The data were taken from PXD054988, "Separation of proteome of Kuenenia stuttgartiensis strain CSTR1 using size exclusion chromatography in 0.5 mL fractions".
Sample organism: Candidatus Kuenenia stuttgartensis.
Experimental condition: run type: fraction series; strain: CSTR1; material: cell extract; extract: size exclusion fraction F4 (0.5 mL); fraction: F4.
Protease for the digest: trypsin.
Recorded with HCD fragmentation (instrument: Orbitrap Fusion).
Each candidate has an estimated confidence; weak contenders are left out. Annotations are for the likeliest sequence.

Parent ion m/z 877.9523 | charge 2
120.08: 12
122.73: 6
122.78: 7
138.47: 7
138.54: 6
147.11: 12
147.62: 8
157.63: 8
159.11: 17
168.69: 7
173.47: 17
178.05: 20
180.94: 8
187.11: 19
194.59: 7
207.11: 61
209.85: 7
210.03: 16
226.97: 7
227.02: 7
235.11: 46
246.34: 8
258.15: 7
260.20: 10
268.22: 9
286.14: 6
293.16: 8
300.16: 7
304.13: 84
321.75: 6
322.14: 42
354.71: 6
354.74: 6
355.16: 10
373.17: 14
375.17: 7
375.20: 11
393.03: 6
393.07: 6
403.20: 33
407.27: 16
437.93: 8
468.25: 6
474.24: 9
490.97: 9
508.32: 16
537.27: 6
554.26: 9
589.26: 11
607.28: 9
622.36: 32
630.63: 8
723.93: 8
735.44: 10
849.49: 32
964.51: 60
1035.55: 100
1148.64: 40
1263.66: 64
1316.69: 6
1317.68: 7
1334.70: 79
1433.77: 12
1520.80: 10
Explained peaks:
y9: 1035.55
b3-H2O: 304.13
y12: 1334.70
y11: 1263.66
a2: 207.11
y8: 964.51
b2: 235.11
b3: 322.14
y10: 1148.64
b4-H2O: 403.20
y5: 622.36
y7: 849.49
int. SV: 187.11
int. SV-CO: 159.11
y3: 407.27
y4: 508.32
int. SVAD: 373.17
F immonium: 120.08
y1: 147.11
y13: 1433.77
b6-H2O: 589.26
y14: 1520.80
y6: 735.44
y2: 260.20
b5-H2O: 474.24
b6: 607.28
int. SVA: 258.15
int. ADL: 300.16
y12-NH3: 1317.68
int. VAD: 286.14
y12-H2O: 1316.69
Top candidate: SFSVADLADNINTFIK
Probability: 0.99
PTMs: none; Chemical formula: C79H123N19O26; Precursor error: +0.8 ppm; Bonds covered: 14 of 15; Source protein: Large ribosomal subunit protein uL1 (rplA, Q1Q131); Location: 179-194; Precursor neutral mass: 1753.890 Da; Specificity: one end was not made by the enzyme; Residues the ladder does not order: S1-F2